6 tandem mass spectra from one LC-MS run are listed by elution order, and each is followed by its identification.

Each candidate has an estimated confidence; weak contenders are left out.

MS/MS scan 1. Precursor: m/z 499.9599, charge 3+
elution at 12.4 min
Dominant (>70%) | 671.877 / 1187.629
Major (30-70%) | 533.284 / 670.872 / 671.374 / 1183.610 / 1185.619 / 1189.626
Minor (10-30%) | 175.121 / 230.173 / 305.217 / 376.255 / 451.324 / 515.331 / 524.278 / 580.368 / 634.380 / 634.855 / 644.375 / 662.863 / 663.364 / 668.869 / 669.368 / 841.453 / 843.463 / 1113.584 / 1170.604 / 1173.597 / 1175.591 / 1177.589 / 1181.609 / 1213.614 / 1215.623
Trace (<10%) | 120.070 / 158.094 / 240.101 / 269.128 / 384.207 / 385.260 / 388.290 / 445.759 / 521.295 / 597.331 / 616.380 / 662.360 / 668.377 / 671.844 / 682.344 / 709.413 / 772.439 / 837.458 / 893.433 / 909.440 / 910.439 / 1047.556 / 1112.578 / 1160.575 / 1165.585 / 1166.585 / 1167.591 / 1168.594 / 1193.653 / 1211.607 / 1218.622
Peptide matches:
  [TMTpro]-AREQEEK[TMTpro] [0.90]
Calculated mass: 1496.8444 Da
Precursor mass error: +9.0 ppm
Intensity explained: 12%
Bond coverage: 4 of 6
Fragment ions:
ion	m/z
y1	451.324
y2	580.368
y3	709.413
b1	376.255
b6	1047.556
b6^2	524.278
b2-NH3	515.331
b3-NH3	644.375
b4-NH3	772.439
whole tag	305.217

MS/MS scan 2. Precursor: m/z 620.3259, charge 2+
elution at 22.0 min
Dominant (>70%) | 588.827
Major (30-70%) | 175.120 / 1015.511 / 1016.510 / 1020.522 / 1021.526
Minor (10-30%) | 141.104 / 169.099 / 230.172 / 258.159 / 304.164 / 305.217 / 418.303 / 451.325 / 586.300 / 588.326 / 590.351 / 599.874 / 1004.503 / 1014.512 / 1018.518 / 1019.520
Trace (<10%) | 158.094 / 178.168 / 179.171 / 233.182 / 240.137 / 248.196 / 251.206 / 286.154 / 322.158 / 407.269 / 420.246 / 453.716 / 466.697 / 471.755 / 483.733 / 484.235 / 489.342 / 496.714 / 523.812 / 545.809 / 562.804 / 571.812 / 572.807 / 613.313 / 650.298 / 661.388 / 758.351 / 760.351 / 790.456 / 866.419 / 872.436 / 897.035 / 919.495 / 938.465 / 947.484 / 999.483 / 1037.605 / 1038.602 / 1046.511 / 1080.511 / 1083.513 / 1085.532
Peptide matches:
  [TMTpro]-LGDAQEM[Oxidation]R [0.90]
Calculated mass: 1238.6250 Da
Precursor mass error: +9.9 ppm
Intensity explained: 21%
Bond coverage: 5 of 7
Fragment ions:
ion	m/z
y1	175.120
y2	322.158
y5	650.298
b1	418.303
b3	590.351
b4	661.388
y1-NH3	158.094
y2-CH4SO	258.159
y5-CH4SO	586.300
y7-CH4SO	758.351
precursor-CH4SO^2	588.326
whole tag	305.217

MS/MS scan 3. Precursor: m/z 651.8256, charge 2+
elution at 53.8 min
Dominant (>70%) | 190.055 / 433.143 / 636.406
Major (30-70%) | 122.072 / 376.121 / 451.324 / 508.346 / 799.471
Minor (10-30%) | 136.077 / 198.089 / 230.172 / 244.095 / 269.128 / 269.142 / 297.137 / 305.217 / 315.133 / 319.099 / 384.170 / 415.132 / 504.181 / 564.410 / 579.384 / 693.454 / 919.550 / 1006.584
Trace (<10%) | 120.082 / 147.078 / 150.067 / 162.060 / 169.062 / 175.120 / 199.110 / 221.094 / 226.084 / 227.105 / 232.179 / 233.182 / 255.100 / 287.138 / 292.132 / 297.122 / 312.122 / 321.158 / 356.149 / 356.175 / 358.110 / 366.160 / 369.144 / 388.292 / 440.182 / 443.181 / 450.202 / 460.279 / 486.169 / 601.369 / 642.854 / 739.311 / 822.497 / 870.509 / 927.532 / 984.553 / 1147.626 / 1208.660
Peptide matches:
  [Acetyl]-M[Oxidation]EGGAYGAGK[TMTpro] [0.99]
Calculated mass: 1301.6246 Da
Precursor mass error: +9.2 ppm
Intensity explained: 67%
Bond coverage: 9 of 9
Fragment ions:
ion	m/z
y1	451.324
y2	508.346
y3	579.384
y4	636.406
y5	799.471
y6	870.509
y7	927.532
y8	984.553
b1	190.055
b2	319.099
b3	376.121
b4	433.143
b5	504.181
b2-CH4SO	255.100
b3-CH4SO	312.122
b3-H2O	358.110
b4-CH4SO	369.144
b4-H2O	415.132
b5-CH4SO	440.182
b5-H2O	486.169
a1	162.060
int(YG)	221.094
int(EGG-H2O)	226.084
int(EGG)	244.095
int(GAY)	292.132
int(EGGA)	315.133
immonium Y	136.077
whole tag	305.217

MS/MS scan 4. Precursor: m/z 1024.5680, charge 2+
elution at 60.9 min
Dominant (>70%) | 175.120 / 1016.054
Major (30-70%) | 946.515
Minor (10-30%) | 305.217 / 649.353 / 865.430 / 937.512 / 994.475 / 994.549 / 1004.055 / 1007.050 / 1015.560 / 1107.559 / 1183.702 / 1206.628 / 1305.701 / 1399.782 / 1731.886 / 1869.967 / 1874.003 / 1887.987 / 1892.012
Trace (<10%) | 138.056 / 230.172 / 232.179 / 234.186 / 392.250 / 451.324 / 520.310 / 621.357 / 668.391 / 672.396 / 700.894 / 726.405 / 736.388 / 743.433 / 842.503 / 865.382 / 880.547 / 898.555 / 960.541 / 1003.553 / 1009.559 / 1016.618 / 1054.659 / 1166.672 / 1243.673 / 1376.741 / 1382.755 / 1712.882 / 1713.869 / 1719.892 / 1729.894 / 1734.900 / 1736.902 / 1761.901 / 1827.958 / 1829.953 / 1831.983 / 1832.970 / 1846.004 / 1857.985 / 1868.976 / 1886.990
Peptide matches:
  [TMTpro]-SQESEELVVAGGGGLRR [0.99]
Calculated mass: 2047.0983 Da
Precursor mass error: +11.3 ppm
Intensity explained: 60%
Bond coverage: 11 of 16
Fragment ions:
ion	m/z
y1	175.120
y7	672.396
y8	743.433
y9	842.503
y11	1054.659
y12	1183.702
y14	1399.782
b1	392.250
b2	520.310
b3	649.353
b4	736.388
b5	865.430
b6	994.475
b7	1107.559
b8	1206.628
b9	1305.701
b10	1376.741
b16	1874.003
b16^2	937.512
y8-NH3	726.405
y12-NH3	1166.672
y14-NH3	1382.755
a3	621.357
precursor-H2O^2	1015.560
precursor-NH3^2	1016.054
whole tag	305.217

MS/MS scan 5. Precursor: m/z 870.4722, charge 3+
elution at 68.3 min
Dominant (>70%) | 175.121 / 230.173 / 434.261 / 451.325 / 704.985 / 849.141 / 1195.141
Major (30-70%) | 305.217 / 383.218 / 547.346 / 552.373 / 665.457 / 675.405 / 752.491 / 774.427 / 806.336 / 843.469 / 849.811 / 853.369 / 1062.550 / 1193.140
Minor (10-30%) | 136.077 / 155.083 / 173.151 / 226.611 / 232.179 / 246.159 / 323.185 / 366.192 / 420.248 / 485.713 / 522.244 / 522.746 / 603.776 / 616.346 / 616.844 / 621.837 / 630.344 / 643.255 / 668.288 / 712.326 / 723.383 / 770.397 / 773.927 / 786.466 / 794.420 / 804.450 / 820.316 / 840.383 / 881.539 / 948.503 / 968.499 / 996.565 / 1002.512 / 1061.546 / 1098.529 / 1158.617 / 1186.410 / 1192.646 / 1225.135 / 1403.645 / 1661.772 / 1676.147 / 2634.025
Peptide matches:
  [TMTpro]-ELQEM[Oxidation]DK[TMTpro]DDESLTK[TMTpro] [0.99]
Calculated mass: 2608.3723 Da
Precursor mass error: +8.6 ppm
Intensity explained: 28%
Bond coverage: 10 of 13
Fragment ions:
ion	m/z
y1	451.325
y2	552.373
y3	665.457
y4	752.491
y5	881.539
y6	996.565
b1	434.261
b2	547.346
b3	675.405
b4	804.450
b6-CH4SO	1002.512
precursor-CH4SO^3	849.141
whole tag	305.217

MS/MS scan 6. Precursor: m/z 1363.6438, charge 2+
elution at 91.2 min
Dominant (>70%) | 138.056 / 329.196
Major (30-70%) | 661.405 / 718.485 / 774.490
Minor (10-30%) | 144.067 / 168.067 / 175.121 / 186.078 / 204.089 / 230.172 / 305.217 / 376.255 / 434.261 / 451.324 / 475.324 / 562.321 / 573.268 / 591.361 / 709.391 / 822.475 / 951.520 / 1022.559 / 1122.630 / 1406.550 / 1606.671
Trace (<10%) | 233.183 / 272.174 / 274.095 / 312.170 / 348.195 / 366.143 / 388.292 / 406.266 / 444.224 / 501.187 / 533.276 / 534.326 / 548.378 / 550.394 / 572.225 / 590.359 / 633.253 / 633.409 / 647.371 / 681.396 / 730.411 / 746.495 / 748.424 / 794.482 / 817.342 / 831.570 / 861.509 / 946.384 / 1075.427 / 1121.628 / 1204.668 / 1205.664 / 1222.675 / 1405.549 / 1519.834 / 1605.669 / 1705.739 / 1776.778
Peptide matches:
  [TMTpro]-EQFIEAVTVSAGDEEEDEDGPR [0.99]
Calculated mass: 2725.2527 Da
Precursor mass error: +7.5 ppm
Intensity explained: 43%
Bond coverage: 17 of 21
Fragment ions:
ion	m/z
y1	175.121
y2	272.174
y3	329.196
y4	444.224
y5	573.268
y7	817.342
y8	946.384
y9	1075.427
y13	1405.549
y15	1605.669
b1	434.261
b2	562.321
b3	709.391
b4	822.475
b5	951.520
b6	1022.559
b7	1121.628
b8	1222.675
y3-NH3	312.170
b8-H2O	1204.668
a1	406.266
a2	534.326
a3	681.396
a4	794.482
whole tag	305.217
b8-H2O M+1	1205.664
y13 M+1	1406.550
y15 M+1	1606.671

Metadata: The biological material was derived from Mus musculus. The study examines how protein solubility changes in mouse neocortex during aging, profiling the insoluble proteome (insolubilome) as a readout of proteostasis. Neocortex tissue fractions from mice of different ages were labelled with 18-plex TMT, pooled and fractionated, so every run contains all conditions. The sample: run type: fraction series; material: neocortex; fraction: basic pH fraction 42. The sample was digested using trypsin. Setup: Orbitrap Exploris 480, HCD.